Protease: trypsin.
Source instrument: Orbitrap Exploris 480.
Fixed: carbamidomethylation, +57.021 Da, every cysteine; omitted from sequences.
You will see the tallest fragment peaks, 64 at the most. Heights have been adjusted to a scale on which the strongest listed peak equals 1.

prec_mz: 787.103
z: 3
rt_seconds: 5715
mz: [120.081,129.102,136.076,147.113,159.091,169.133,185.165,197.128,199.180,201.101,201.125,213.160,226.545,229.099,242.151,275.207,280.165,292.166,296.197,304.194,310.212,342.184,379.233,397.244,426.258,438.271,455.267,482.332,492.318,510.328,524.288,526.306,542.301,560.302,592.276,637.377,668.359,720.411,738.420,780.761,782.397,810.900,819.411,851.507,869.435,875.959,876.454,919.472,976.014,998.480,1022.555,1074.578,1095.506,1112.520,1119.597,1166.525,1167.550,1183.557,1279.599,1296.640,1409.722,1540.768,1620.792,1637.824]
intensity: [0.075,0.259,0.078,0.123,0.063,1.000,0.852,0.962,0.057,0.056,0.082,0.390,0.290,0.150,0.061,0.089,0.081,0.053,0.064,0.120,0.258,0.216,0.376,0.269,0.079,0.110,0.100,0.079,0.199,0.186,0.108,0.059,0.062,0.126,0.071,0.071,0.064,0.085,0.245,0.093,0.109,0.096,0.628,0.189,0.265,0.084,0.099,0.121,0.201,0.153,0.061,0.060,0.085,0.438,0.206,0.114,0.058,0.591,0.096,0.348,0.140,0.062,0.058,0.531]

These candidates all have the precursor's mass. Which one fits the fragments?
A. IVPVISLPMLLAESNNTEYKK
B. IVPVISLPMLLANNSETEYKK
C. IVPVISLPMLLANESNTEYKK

C (IVPVISLPMLLANESNTEYKK). Ion matches (b and y): 18 for A, 18 for B and 20 for C.

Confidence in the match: secure
Fragment ions: {"y1-H2O+": 129.10, "Imm-Y": 136.08, "y1+": 147.11, "int VP-CO": 169.13, "a2+": 185.17, "int VP": 197.13, "int IS": 201.13, "b2+": 213.16, "int PM": 229.10, "y2+": 275.21, "int YK": 292.17, "int VPV": 296.20, "b3+": 310.21, "int LPM": 342.18, "int PVIS": 397.24, "y3+": 438.27, "int LPML": 455.27, "int PVISL": 510.33, "int PMLLA": 526.31, "y10++": 592.28, "y5+": 668.36, "y6+": 782.40, "y14-NH3++": 810.90, "y14++": 819.41, "y7+": 869.44, "y15++": 875.96, "y15++ 13C": 876.45, "y16++": 919.47, "y17++": 976.01, "y8+": 998.48, "y9+": 1112.52, "y10-NH3+": 1166.53, "y10+": 1183.56, "y11+": 1296.64, "y12+": 1409.72, "y13+": 1540.77, "y14-NH3+": 1620.79, "y14+": 1637.82}